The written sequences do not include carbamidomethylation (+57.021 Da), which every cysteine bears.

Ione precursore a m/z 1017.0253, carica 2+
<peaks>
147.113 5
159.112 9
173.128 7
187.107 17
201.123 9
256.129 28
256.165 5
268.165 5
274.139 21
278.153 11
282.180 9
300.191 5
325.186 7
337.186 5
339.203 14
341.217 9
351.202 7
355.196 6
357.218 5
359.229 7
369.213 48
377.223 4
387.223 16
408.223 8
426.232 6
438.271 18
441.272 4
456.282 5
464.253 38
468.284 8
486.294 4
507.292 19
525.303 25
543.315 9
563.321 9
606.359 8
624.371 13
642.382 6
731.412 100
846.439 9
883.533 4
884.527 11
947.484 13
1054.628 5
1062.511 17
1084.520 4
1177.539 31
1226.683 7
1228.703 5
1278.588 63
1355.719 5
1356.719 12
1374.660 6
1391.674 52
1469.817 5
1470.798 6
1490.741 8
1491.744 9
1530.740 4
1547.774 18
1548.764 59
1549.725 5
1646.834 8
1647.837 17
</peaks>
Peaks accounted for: 147.113 = y1+, 278.153 = y2+, 377.223 = y3+, 464.253 = y4+, 563.321 = y5+, 731.412 = y7+, 846.439 = y8+, 947.484 = y9+, 1062.511 = y10+, 1177.539 = y11+, 1278.588 = y12+, 1391.674 = y13+, 1490.741 = y14+, 1547.774 = y15+, 1646.834 = y16+, 187.107 = b2+, 274.139 = b3+, 387.223 = b4+, 486.294 = b5+, 543.315 = b6+, 642.382 = b7+, 1530.740 = y15-NH3+, 256.129 = b3-H2O+, 369.213 = b4-H2O+, 468.284 = b5-H2O+, 525.303 = b6-H2O+, 624.371 = b7-H2O+, 159.112 = a2+, 359.229 = a4+, 173.128 = internal SI-CO, 201.123 = internal SI, 256.165 = internal VGV, 268.165 = internal PAV, 282.180 = internal VSI-H2O, 300.191 = internal VSI, 355.196 = internal PAVS, 1491.744 = y14+ iso1
First choice: SVSIVGVLTDDTDPAVSVMK, very strong, 99%
Molecular formula: C87H149N21O32S
Theoretical neutral mass: 2032.0398 Da
Protein: 26S proteasome regulatory subunit 4 homolog (SMACR_03926, A0A8S8ZW13)
Residues: 175-194
Species: Sordaria macrospora
Observed mass: 2032.036 Da
Order not fixed by the main ion series: S1-V2, P14-A15

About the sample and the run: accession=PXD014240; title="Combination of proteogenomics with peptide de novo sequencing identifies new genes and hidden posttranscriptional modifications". Organism(s): Sordaria macrospora. Sample conditions: strain: R19027 (wild type); genotype: wild type; genome: PRJNA391581; material: mycelium; time: 7 days; medium: BMM liquid medium; method: trypsin digestion, pH 8. For digestion, trypsin was used.